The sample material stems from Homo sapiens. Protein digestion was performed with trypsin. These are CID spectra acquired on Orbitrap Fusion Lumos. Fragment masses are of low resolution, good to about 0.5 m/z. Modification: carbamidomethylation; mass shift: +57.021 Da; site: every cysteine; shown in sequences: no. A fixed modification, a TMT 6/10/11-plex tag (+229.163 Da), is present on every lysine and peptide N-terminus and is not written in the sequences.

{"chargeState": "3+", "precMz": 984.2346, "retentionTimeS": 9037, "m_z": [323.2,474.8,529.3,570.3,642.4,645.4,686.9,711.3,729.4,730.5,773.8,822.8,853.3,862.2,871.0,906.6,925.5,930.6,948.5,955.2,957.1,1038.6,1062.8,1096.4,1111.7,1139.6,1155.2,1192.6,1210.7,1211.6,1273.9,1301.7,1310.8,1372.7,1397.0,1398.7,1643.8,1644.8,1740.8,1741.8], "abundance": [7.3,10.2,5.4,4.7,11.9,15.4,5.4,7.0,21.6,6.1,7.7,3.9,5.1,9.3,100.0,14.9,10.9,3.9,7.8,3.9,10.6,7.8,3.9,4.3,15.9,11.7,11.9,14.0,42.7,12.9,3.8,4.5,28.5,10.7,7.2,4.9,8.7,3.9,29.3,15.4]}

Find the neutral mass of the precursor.
2949.682 Da, i.e. (m/z − 1.00728) × 3.

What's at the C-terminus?
K, that is, lysine.

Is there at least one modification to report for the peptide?
None.

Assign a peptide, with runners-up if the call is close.
TPTISPVITAPPSSPVLDTSDIRK
Est. probability: 0.99
Lower-ranked matches: nothing close

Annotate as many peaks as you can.
645.4: y3 +IRK | 323.2: y3++ | 948.5: y6 +TSD | 474.8: y6++ | 1372.7: y10 | 686.9: y10++ | 773.8: y12++ +SS | 1643.8: y13 +P | 822.8: y13++ | 1740.8: y14 +P | 871.0: y14++ | 906.6: y15++ +A | 957.1: y16++ +T | 1155.2: y20++ | 1310.8: y23++ +PTI | 529.3: b3 +TPT | 642.4: b4 +I | 729.4: b5 +S | 925.5: b7 +PV | 1038.6: b8 +I | 1139.6: b9 +T | 570.3: b9++ | 1210.7: b10 +A | 1096.4: b20++ | 930.6: y6-H2O | 1301.7: y23-H2O++ | 711.3: b5-H2O | 1192.6: b10-H2O | 862.2: y14-H2O++ or y14-NH3++ | 1111.7: y19++ or a9 | 1644.8: y13 iso1 | 1741.8: y14 iso1

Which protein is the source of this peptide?
Protein bicaudal D homolog 1 (BICD1, Q96G01), residues 597 to 620.

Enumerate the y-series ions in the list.
y3, y6, y10, y12, y13, y14, y15, y16, y20 and y23.

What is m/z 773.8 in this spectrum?
That's y12++ at m/z 773.8, in other words the last 12 residues (SSPVLDTSDIRK), charge 2+.